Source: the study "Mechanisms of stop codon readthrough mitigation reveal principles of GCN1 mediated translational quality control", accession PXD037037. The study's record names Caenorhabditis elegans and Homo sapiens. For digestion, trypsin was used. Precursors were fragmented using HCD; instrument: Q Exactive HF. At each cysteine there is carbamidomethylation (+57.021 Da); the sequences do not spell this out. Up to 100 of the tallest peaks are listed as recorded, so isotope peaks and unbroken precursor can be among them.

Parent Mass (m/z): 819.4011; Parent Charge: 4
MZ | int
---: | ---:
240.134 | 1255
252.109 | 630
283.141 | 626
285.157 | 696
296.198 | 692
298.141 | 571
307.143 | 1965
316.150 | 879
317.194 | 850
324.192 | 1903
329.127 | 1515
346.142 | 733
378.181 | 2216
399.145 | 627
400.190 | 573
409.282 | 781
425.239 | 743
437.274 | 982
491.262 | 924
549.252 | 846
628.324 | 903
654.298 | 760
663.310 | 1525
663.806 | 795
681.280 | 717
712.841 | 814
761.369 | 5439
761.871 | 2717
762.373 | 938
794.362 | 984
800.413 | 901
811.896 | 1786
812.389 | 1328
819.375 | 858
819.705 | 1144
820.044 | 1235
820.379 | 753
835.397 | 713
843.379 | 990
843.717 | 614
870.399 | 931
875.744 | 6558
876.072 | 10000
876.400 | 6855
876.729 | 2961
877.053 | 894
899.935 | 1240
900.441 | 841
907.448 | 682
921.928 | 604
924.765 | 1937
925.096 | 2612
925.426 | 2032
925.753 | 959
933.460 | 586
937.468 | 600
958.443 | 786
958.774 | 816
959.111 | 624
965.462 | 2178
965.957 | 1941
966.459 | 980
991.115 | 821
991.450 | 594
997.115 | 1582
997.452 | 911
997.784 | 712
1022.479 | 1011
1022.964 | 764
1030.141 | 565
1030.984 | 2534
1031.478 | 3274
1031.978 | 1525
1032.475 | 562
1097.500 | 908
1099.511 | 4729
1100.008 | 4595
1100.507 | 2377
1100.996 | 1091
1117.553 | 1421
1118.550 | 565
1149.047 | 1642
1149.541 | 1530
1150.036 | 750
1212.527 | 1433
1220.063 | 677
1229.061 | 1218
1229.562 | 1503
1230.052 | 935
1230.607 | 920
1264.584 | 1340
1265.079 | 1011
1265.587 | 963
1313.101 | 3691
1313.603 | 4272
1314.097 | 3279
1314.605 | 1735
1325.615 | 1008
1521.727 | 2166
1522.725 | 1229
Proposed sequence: QVIIMNHPGQISNGYTPVLDCHTAHIACK
Chance of being right: 0.90
Mods: only the fixed ones
Elemental formula: C141H224N42O42S3
Mass error: -2.8 ppm
Share of listed intensity explained: 23%
Cleavages seen: 14 of 28
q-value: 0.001
Protein match: Elongation factor 1-alpha (eef-1A.1, P53013)
Position in protein: 343-371
Organism: Caenorhabditis elegans
Measured neutral mass: 3273.575 Da
Peptide ends: one end was not made by the enzyme
Fragment matches:
y2	307.14
y3	378.18
y4	491.26
y5	628.32
y7	800.41
y8	937.47
y9	1097.50
y9++	549.25
y10	1212.53
y11	1325.62
y11++	663.31
y12++	712.84
y13	1521.73
y13++	761.37
y14++	811.90
y16++	921.93
y18++	1022.48
y11-H2O++	654.30
b3-NH3	324.19
b4-NH3	437.27
int(PGQ)	283.14
int(CHT)	399.15
int(PVLD)	425.24
y11++ isotope	663.81
y13++ isotope	761.87
y13++ 2nd isotope	762.37
y13 isotope	1522.73